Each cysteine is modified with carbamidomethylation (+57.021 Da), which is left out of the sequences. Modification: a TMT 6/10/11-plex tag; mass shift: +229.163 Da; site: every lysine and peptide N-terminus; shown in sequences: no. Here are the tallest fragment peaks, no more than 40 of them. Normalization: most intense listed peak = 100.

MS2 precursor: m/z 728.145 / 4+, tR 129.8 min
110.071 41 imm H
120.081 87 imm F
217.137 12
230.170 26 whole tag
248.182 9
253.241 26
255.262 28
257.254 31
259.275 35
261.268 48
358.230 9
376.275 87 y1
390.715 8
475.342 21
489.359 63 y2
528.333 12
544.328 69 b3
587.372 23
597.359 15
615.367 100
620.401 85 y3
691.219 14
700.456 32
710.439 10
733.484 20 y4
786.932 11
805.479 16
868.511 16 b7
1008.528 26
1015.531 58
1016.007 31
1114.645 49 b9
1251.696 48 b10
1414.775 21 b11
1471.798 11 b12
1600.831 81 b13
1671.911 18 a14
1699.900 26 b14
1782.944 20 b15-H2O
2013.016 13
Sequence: SINPLGGFVHYGEVTNDFIMLK (prob. 99%)
Modifications: only the fixed ones | Calculated mass: 2908.5563 Da | Matched intensity: 57% | Bonds covered: 12 of 21

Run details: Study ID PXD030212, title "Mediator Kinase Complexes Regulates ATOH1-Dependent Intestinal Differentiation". In terms of species, the sample is from Mus musculus. Organoids lysed in NTEN buffer with protease/phosphatase inhibitors; immunoprecipitation with MED1, MED12, ARID1A or IgG on Protein A/G Dynabeads; TMT isobaric labelling; MS2 acquisition on Orbitrap Exploris 480. Experimental condition: material: small intestinal organoids. Proteolysis was carried out with trypsin. Instrument of acquisition: Orbitrap Exploris 480.